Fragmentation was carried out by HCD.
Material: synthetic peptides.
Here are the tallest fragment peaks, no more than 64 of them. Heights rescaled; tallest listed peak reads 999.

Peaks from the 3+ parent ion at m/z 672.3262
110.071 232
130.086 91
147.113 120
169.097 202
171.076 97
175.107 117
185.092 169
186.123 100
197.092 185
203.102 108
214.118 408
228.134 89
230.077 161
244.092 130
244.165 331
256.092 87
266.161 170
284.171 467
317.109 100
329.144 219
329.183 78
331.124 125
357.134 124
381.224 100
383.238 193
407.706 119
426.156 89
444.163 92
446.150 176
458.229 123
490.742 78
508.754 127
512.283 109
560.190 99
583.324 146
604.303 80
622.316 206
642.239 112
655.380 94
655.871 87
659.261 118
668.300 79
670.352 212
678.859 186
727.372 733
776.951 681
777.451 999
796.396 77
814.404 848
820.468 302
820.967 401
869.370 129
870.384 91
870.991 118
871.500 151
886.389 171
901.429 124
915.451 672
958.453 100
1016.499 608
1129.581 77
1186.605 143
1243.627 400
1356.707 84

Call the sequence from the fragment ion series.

Since the precursor at m/z 672.3262 has charge 3+, its neutral mass is 2013.957 Da.

y ladder (C-terminus first), start = water + proton (19.018):
y1 147.113: +128.095 = K
y2 284.171: +137.058 = H
y3 383.238: +99.067 = V
y4 512.283: +129.045 = E
y5 583.324: +71.041 = A
y6 670.352: +87.028 = S
y7 727.372: +57.020 = G
y8 814.404: +87.032 = S
y9 915.451: +101.047 = T
y10 1016.499: +101.048 = T
y11 1129.581: +113.082 = L/I
y12 1186.605: +57.024 = G
y13 1243.627: +57.022 = G
y14 1356.707: +113.080 = L/I
Step from the final y ion to the whole peptide (MH+): 658.26 = a gap of unknown composition

b ions read from the N-terminal end; the starting point is a proton (1.007):
b2 214.118: +213.111 = a gap that may be G + R, or N + V (this step gives no order)
b3 329.144: +115.026 = D
b 659.261: +330.117 = a gap of unknown composition
b 886.389: +227.128 = a gap that may be A + R, or L/I + N, or Q + V (this step gives no order)

Partial sequence: [gap 213.111]D[gap 330.117]LGGLTTSGSAEVHK. L stands for leucine or isoleucine, which have the same mass.

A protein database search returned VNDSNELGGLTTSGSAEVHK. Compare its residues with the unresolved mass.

213.111 Da is VN, whose residues add up to 213.111.
330.117 Da is SNE, whose residues add up to 330.118.
Calculated mass 2013.960 Da; observed 2013.957 Da.

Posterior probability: 0.99
Annotated peaks: imm. H 110.071 | y1-17 130.086 | y1 147.113 | internal TT-28 175.107 | internal TT-18 185.092 | a2 186.123 | b2-17 197.092 | internal TT 203.102 | b2 214.118 | internal LGG 228.134 | internal ND 230.077 | internal NE 244.092 | y2-18 266.161 | y2 284.171 | internal NDS 317.109 | b3 329.144 | internal GGLT 329.183 | internal SNE 331.124 | y3 383.238 | y8(2+) 407.706 | internal DSNE 446.150 | y9(2+) 458.229 | y10(2+) 508.754 | y4 512.283 | y5 583.324 | y13(2+) 622.316 | b6-17 642.239 | b6 659.261 | y6 670.352 | y14(2+) 678.859 | y7 727.372 | y8-18 796.396 | y8 814.404 | b9-17 869.370 | b9 886.389 | y18(2+) 901.429 | y9 915.451 | y19(2+) 958.453 | y10 1016.499 | y11 1129.581 | y12 1186.605 | y13 1243.627 | y14 1356.707